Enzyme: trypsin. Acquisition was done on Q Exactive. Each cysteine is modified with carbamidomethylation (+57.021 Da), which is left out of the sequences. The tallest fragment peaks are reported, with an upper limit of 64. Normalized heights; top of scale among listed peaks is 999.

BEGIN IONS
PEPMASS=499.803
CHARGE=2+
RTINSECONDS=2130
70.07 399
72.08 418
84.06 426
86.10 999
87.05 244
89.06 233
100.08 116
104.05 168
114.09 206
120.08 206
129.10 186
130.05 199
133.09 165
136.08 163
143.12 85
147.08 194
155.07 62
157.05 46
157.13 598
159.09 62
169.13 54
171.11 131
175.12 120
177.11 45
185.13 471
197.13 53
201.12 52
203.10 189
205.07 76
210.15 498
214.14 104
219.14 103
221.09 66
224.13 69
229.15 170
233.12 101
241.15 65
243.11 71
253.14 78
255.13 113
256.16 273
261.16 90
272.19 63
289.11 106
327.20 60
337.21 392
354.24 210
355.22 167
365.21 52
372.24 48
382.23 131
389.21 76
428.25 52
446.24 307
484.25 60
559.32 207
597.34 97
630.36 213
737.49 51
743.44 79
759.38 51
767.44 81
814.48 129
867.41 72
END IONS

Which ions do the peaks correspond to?
261.16: y3 +GGK; 389.21: y5 +GA; 446.24: y6 +G; 559.32: y7 +L; 630.36: y8 +A; 743.44: y9 +L; 814.48: y10 +A; 185.13: b2 +AI; 256.16: b3 +A; 129.10: y1-18; 157.13: a2; 243.11: internal GGAG; 86.10: imm(L/I)

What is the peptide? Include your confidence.
AIALALGGAGGK, very strong

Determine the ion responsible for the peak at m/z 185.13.
The ion b2 accounts for m/z 185.13: the first 2 residues (AI), charge 1+.

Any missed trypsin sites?
It has none.